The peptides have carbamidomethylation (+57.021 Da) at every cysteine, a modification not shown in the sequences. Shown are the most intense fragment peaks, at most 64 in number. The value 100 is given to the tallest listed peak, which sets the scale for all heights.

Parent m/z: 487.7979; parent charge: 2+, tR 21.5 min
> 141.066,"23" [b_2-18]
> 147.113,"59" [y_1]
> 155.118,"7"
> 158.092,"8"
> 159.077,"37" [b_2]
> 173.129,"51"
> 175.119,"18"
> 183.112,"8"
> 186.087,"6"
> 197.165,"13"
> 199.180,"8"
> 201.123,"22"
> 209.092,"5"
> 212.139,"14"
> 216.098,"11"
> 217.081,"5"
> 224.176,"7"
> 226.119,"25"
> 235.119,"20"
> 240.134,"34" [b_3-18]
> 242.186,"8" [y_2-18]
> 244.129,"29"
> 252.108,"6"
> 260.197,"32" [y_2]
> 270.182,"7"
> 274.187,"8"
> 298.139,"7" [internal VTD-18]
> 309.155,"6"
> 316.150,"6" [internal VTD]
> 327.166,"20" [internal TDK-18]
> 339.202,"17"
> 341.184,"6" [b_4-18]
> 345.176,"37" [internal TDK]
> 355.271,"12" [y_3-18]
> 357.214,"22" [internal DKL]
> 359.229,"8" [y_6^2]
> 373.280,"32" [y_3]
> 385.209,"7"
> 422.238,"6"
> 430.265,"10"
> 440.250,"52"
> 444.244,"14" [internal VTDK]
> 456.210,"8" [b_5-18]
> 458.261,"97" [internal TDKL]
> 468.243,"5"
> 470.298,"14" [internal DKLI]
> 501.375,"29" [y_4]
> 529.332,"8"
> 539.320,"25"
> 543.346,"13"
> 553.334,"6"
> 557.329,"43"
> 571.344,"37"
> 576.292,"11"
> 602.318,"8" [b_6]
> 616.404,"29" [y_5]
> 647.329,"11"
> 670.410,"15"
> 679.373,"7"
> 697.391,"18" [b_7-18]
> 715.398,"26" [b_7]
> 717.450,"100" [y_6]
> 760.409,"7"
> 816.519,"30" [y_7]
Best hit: GTVTDKLIK
Reliability: secure
Other possibilities: n/a
PTMs: none
Molecular formula: C43H79N11O14
Calculated monoisotopic mass: 973.5808 Da
Precursor error: +0.5 ppm
Matched intensity: 56%
Backbone bonds with an ion: 7 of 8
Order not fixed by the main ion series: G1-T2

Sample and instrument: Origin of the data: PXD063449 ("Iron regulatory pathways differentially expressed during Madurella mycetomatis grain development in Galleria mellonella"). The specimen is from Madurella mycetomatis. Digestion was done with trypsin. Spectra from Q Exactive, fragmentation method HCD.